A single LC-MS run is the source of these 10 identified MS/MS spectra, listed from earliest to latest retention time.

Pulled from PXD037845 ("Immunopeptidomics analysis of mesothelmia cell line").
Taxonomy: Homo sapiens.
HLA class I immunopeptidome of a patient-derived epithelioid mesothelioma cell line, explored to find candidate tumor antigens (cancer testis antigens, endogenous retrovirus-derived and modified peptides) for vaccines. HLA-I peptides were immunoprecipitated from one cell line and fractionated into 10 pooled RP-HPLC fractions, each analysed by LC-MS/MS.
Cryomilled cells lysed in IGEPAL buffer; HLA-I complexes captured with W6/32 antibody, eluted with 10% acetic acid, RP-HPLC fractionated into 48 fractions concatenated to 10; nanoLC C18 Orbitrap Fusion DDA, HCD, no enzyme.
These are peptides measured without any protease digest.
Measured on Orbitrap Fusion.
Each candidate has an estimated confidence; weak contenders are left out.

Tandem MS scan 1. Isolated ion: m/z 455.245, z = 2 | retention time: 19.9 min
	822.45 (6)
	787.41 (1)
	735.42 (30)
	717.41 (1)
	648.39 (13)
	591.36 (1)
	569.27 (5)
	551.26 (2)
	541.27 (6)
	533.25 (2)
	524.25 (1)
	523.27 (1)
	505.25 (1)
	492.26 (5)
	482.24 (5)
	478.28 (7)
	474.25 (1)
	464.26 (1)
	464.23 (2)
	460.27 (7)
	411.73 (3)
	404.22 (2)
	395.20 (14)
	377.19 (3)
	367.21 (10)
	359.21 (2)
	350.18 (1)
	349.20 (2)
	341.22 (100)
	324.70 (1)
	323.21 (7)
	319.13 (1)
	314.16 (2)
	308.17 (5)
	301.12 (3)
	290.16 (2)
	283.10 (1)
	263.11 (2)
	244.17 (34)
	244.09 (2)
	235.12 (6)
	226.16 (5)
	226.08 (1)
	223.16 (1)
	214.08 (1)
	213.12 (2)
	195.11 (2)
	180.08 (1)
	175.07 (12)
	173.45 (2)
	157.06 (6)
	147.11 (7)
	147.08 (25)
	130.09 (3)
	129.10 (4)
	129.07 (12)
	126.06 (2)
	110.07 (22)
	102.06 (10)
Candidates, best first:
* SSSGLHPPK 0.99
Modified residues: none
Molecular formula: C39H64N12O13
Theoretical neutral mass: 908.4716 Da
Fragment ions:
y3 341.22
y2 244.17
y7 735.42
a2 147.08
immonium H 110.07
SGLH internal 395.20
y6 648.39
b2 175.07
y3-H2O 323.21
y1 147.11
y4-H2O 460.27
y4 478.28
HP internal 235.12
a6 541.27
y8 822.45
b2-H2O 157.06
y2-H2O 226.16
GLH internal 308.17
b6 569.27
y1-H2O 129.10
y8^2 411.73
y1-NH3 130.09
b4-H2O 301.12
b3-H2O 244.09
PP internal 195.11
b6-H2O 551.26
y7-H2O^2 359.21
b4 319.13
y7-H2O 717.41
y5 591.36
y6^2 324.70

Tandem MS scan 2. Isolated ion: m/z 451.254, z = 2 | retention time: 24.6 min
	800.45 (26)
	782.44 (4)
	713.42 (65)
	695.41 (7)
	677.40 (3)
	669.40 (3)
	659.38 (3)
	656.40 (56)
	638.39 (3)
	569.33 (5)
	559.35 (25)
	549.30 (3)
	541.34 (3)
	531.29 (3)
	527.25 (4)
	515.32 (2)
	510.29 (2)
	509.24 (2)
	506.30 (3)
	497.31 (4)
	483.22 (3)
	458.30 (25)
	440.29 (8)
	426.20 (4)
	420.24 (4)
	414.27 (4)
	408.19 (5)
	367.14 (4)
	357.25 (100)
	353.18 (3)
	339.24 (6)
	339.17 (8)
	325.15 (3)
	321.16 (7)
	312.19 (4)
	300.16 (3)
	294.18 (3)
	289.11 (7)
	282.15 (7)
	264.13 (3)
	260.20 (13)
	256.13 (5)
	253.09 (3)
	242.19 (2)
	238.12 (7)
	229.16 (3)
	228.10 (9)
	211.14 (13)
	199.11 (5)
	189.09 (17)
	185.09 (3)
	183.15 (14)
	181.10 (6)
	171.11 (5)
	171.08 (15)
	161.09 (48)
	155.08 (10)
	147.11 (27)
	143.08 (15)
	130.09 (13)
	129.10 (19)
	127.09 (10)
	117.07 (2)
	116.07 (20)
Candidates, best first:
* TSGPTTPLK 0.99
Modified residues: none
Molecular formula: C39H68N10O14
Theoretical neutral mass: 900.4916 Da
Fragment ions:
y3 357.25
y7 713.42
y6 656.40
a2 161.09
y1 147.11
y8 800.45
y5 559.35
y4 458.30
y1-H2O 129.10
b2 189.09
b2-H2O 171.08
PL-CO internal 183.15
y2 260.20
PL internal 211.14
y1-NH3 130.09
GP-CO internal 127.09
GP internal 155.08
b3-H2O 228.10
y4-H2O 440.29
GPT-H2O internal 238.12
PTT-H2O internal 282.15
y7-H2O 695.41
y3-H2O 339.24
PT-H2O internal 181.10
GPT internal 256.13
PT internal 199.11
PT-CO internal 171.11
b6-H2O 527.25
y8-H2O 782.44
b5-H2O 426.20
TPL internal 312.19
y5-H2O 541.34
y6-H2O 638.39
b4-H2O 325.15
TPL-H2O internal 294.18
PTT internal 300.16
PTTPL internal 510.29
y2-H2O 242.19

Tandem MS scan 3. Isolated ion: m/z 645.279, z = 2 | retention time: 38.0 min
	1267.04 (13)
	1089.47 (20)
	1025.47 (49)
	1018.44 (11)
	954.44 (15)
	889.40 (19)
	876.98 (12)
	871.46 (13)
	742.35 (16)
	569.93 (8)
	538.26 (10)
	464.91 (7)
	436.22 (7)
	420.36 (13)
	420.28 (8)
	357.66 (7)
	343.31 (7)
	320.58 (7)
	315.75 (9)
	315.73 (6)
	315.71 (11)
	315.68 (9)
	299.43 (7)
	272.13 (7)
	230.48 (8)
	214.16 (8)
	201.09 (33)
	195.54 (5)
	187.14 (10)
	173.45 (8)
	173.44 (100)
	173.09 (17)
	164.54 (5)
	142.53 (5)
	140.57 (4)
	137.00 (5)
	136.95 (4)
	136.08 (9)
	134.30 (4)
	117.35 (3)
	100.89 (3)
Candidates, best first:
* AEAEM[Oxidation]QERYF 0.90
Modified residues: oxidation on M5
Molecular formula: C55H80N14O20S
Theoretical neutral mass: 1288.5394 Da
Fragment ions:
y8-CH4SO 1025.47
b2 201.09
y8 1089.47
y6 889.40
a2 173.09
y5 742.35
y7-CH4SO 954.44
y7 1018.44
immonium Y 136.08
b3 272.13

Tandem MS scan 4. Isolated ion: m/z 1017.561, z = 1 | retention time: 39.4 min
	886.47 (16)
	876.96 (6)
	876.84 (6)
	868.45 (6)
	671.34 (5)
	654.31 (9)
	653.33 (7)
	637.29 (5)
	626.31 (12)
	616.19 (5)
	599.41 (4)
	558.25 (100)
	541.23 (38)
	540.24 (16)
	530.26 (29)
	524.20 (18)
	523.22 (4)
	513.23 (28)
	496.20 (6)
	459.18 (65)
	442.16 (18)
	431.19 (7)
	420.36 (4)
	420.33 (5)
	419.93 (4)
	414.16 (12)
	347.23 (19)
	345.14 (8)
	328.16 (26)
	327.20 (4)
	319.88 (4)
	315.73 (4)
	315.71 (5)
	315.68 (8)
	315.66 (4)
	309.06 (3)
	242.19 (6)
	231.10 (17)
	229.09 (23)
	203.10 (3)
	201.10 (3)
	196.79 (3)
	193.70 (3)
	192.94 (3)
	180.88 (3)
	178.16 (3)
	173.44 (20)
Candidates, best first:
* TENNVIKSL 0.99
Modified residues: none
Molecular formula: C43H76N12O16
Theoretical neutral mass: 1016.5502 Da
Fragment ions:
b5 558.25
b4 459.18
b5-NH3 541.23
a5 530.26
NNV internal 328.16
NN internal 229.09
y3 347.23
b4-NH3 442.16
b2 231.10
b5-H2O 540.24
b8 886.47
b6-NH3 654.31
b3 345.14
b6-H2O 653.33
a4 431.19
b8-H2O 868.45
IK internal 242.19
b6 671.34
NVI internal 327.20
a2 203.10
NN-CO internal 201.10

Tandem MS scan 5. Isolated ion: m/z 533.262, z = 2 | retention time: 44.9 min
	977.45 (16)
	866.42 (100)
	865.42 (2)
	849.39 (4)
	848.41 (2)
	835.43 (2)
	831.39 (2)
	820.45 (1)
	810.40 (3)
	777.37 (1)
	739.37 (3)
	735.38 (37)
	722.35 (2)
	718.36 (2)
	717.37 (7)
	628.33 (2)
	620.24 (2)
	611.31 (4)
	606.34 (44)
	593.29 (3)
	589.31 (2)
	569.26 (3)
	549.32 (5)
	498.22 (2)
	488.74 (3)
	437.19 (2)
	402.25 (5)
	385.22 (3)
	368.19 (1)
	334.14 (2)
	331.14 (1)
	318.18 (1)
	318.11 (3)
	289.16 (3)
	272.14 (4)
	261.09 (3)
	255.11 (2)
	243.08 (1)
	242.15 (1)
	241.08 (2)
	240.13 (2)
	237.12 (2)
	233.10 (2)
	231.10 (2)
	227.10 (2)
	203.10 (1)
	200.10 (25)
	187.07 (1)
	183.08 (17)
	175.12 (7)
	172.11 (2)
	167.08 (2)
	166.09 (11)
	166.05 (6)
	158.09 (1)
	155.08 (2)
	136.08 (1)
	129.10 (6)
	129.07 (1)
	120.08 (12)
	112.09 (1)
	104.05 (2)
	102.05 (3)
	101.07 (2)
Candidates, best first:
* AQMEGFLNR 0.99
Modified residues: none
Molecular formula: C45H72N14O14S
Theoretical neutral mass: 1064.5073 Da
Fragment ions:
y7 866.42
y5 606.34
y6 735.38
b2 200.10
b2-NH3 183.08
y8-NH3 977.45
immonium F 120.08
y1 175.12
y6-H2O 717.37
y4 549.32
y3 402.25
y7-NH3 849.39
y2-NH3 272.14
y2 289.16
y8-H2O^2 488.74
ME internal 261.09
MEG internal 318.11
immonium E 102.05
y3-NH3 385.22
immonium M 104.05
EGF internal 334.14
ME-CO internal 233.10
a2 172.11
y6-NH3 718.36
y5-NH3 589.31
y7-H2O 848.41
immonium Q 101.07
ME-H2O internal 243.08
y6^2 368.19
y1-NH3 158.09
b3 331.14
EG internal 187.07
immonium R-NH3 112.09
GFL internal 318.18

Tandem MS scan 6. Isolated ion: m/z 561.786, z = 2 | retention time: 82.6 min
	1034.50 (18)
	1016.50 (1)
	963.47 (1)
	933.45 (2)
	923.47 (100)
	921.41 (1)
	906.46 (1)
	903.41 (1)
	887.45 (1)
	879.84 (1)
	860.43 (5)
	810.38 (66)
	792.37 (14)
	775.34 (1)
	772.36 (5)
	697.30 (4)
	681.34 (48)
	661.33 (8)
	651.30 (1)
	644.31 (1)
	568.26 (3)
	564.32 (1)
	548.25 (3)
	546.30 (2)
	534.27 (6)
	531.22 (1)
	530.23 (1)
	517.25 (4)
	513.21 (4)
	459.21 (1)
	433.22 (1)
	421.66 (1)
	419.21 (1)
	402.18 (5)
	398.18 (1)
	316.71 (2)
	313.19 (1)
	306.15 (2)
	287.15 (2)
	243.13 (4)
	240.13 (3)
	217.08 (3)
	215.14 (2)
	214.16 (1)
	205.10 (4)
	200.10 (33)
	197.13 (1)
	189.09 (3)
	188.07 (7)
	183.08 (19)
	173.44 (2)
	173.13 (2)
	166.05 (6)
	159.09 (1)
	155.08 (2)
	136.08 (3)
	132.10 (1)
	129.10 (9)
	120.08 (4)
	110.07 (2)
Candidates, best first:
* AQIEFRDML 0.99
Modified residues: none
Molecular formula: C49H79N13O15S
Theoretical neutral mass: 1121.5539 Da
Fragment ions:
y7 923.47
y6 810.38
y5 681.34
b2 200.10
b2-NH3 183.08
y8-NH3 1034.50
y6-H2O 792.37
y4 534.27
b7 860.43
IE internal 243.13
immonium F 120.08
EFRD internal 548.25
IEFR internal 546.30
IE-CO internal 215.14
FRD internal 419.21
EFR internal 433.22
b3 313.19
y1 132.10

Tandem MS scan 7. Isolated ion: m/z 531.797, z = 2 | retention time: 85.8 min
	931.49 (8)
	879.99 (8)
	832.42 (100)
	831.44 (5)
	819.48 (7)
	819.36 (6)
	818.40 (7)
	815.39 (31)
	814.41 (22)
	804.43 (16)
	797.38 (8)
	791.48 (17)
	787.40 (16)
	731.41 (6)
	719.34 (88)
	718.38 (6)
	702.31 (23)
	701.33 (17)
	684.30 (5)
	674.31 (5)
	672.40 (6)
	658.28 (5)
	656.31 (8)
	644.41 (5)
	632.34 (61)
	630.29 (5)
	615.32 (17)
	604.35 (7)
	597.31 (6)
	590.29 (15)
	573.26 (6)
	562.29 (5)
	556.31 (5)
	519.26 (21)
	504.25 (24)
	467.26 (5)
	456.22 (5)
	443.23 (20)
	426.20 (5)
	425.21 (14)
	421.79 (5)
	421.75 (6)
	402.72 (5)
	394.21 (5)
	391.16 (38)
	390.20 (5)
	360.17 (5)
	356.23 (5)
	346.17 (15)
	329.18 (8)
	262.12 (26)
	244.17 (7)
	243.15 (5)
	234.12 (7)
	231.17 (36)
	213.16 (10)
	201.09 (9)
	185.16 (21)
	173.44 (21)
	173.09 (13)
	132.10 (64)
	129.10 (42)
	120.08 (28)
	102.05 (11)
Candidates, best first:
* AEKNFELVI 0.99
Modified residues: none
Molecular formula: C49H79N11O15
Theoretical neutral mass: 1061.5757 Da
Fragment ions:
b7 832.42
b6 719.34
y1 132.10
NFE internal 391.16
y2 231.17
b7-NH3 815.39
immonium F 120.08
NF internal 262.12
NFEL internal 504.25
b6-NH3 702.31
b7-H2O 814.41
EKNF internal 519.26
b4 443.23
b6-H2O 701.33
a7 804.43
b5 590.29
b4-H2O 425.21
a2 173.09
immonium E 102.05
y2-H2O 213.16
b2 201.09
b3 329.18
b8 931.49
NF-CO internal 234.12
b5-NH3 573.26
KN internal 243.15
b6^2 360.17
b4-NH3 426.20
FEL internal 390.20

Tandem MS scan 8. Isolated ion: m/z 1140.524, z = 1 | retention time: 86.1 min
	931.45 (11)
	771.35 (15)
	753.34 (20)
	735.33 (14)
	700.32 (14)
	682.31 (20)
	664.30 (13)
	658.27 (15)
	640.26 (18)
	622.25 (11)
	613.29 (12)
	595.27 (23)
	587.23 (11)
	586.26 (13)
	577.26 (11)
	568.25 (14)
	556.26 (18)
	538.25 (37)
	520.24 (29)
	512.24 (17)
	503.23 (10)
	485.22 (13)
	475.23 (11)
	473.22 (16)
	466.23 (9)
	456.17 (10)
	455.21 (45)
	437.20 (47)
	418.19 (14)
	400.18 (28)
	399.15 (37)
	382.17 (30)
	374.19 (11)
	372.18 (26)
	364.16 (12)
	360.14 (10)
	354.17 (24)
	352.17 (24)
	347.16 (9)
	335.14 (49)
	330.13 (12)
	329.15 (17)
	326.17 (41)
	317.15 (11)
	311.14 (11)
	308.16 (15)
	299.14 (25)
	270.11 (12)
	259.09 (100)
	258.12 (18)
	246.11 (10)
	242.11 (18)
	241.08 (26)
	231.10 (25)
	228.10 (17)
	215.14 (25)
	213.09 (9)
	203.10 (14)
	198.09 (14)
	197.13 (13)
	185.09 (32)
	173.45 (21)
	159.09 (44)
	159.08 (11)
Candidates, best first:
* EEITTGSAWF 0.90
Modified residues: none
Molecular formula: C52H73N11O18
Theoretical neutral mass: 1139.5135 Da
Fragment ions:
b2 259.09
immonium W 159.09
b3 372.18
a2 231.10
y2 352.17
b5-H2O 556.26
TGS-H2O internal 228.10
b4 473.22
b8-H2O 771.35
b7-H2O 700.32
b6-H2O 613.29
TGSA internal 317.15
TGS internal 246.11
TTGS internal 347.16

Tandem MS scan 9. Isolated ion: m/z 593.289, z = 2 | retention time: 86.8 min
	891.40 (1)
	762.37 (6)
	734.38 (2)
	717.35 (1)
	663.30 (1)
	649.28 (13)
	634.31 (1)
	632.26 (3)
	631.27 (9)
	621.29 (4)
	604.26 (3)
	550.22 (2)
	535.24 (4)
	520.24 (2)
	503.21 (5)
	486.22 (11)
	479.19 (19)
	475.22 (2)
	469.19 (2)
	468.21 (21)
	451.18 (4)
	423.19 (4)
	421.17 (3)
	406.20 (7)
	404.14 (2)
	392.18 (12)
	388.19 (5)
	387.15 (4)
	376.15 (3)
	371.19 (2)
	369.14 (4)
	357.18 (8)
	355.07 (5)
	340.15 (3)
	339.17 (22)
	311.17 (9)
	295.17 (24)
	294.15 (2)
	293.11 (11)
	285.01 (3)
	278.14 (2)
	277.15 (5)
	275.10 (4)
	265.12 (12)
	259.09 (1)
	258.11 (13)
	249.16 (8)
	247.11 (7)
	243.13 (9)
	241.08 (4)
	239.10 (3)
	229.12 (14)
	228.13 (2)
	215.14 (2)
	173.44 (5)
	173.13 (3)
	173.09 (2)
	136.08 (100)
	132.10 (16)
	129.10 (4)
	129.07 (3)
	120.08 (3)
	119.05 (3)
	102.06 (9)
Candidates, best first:
* EQVEYIEYL 0.99
Modified residues: none
Molecular formula: C55H80N10O19
Theoretical neutral mass: 1184.5601 Da
Fragment ions:
immonium Y 136.08
y2 295.17
b3-H2O 339.17
b4-H2O 468.21
y1 132.10
VE internal 229.12
b2 258.11
b5 649.28
EY-CO internal 265.12
VEY internal 392.18
EY internal 293.11
b4 486.22
a1 102.06
IE internal 243.13
b5-H2O 631.27
b3 357.18
y3-H2O 406.20
b6 762.37
y2-H2O 277.15
a5 621.29
EY-H2O internal 275.10
EYIE internal 535.24
b2-NH3 241.08
b3-NH3 340.15
b5-NH3 632.26
b4-NH3 469.19
a6 734.38
IE-CO internal 215.14
QV internal 228.13
QVEY internal 520.24
b7 891.40

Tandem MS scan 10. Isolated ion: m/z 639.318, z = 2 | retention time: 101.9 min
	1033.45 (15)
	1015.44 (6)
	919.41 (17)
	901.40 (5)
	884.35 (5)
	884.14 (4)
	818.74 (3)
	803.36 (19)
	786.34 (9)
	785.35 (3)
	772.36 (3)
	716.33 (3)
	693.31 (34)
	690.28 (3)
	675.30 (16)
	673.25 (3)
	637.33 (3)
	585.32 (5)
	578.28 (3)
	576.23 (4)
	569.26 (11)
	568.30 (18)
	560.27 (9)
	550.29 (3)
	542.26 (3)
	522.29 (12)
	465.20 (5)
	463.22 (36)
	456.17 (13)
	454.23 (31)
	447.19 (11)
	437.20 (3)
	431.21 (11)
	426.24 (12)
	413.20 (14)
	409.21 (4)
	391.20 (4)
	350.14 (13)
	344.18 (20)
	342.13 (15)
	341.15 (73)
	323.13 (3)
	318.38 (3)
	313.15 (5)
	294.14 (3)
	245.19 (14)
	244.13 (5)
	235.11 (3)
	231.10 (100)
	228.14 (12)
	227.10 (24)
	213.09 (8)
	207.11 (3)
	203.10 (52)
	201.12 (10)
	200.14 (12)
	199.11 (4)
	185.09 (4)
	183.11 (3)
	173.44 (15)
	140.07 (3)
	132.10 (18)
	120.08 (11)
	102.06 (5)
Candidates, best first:
* TEISFDPENLI 0.99
Modified residues: none
Molecular formula: C57H88N12O21
Theoretical neutral mass: 1276.6187 Da
Fragment ions:
b2 231.10
PEN internal 341.15
a2 203.10
ISFD internal 463.22
b6 693.31
PENL internal 454.23
PE internal 227.10
b3 344.18
y5-NH3 568.30
y1 132.10
b8 919.41
b6-H2O 675.30
DPE internal 342.13
b9 1033.45
b4-H2O 413.20
y2 245.19
SFD internal 350.14
DPEN internal 456.17
NL-CO internal 200.14
NL internal 228.14
immonium F 120.08
b4 431.21
SFDP internal 447.19
IS internal 201.12
b5-H2O 560.27
b2-H2O 213.09
b9-H2O 1015.44
y5 585.32
immonium E 102.06
b8-H2O 901.40
PE-CO internal 199.11
b7-H2O 772.36
SF-CO internal 207.11
SF internal 235.11
b5 578.28
IS-H2O internal 183.11
PEN-H2O internal 323.13
a5 550.29